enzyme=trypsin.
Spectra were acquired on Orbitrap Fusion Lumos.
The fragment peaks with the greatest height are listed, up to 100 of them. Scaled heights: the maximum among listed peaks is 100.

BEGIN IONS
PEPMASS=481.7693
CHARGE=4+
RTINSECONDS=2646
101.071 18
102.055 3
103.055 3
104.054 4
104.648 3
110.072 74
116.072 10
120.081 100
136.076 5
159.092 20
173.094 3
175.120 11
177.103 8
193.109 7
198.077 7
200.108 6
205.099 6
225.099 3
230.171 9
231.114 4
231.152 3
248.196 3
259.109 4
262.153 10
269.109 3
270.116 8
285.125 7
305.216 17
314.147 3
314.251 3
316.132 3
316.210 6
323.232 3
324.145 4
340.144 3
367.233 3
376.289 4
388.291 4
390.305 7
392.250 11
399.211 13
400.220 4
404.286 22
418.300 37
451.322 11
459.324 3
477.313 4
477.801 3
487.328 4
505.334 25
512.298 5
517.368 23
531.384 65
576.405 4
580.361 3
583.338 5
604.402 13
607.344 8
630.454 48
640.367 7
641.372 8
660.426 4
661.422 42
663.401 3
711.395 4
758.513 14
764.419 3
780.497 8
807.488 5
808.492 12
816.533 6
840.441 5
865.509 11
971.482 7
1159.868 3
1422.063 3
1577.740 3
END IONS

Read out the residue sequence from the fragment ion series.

Taking the precursor at m/z 481.7693 with its charge of 4+, we get a neutral mass of 1923.048 Da.

y ions read from the C-terminal end; the starting point is water plus a proton (19.018):
y1 175.120: +156.102 = R
y2 262.153: +87.033 = S
y3 399.211: +137.058 = H
y4 512.298: +113.087 = L/I
y5 583.338: +71.040 = A
y6 711.395: +128.057 = Q
y7 840.441: +129.046 = E
y8 971.482: +131.041 = M
Step from the last y ion to MH+: 952.57 = an unresolved gap

b series (read from the N-terminus; start 1.007, a proton):
b1 404.286: +403.279 = V with the terminal +304.21
b2 517.368: +113.082 = L/I
b3 630.454: +113.086 = L/I
b4 816.533: +186.079 = W

b 816.533 plus y 971.482 differs from the neutral mass plus two protons by 137.05 = H

It matches (tmtpro)-VLLWHMEQAIHSR, which is 1923.047 Da by calculation. The steps do not tell L from I, so the letters chosen there are not shown by the ladders.

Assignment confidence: firm
Fragment matches: {"110.07": "imm(H)", "630.45": "b3", "517.37": "b2", "404.29": "b1", "159.09": "imm(W)", "101.07": "imm(Q)", "305.22": "intact tag", "399.21": "y3", "175.12": "y1", "262.15": "y2", "607.34": "b7^2+", "971.48": "y8", "816.53": "b4", "200.11": "y3^2+", "512.30": "y4", "840.44": "y7", "583.34": "y5", "104.05": "imm(M)", "711.40": "y6", "376.29": "a1", "102.06": "imm(E)"}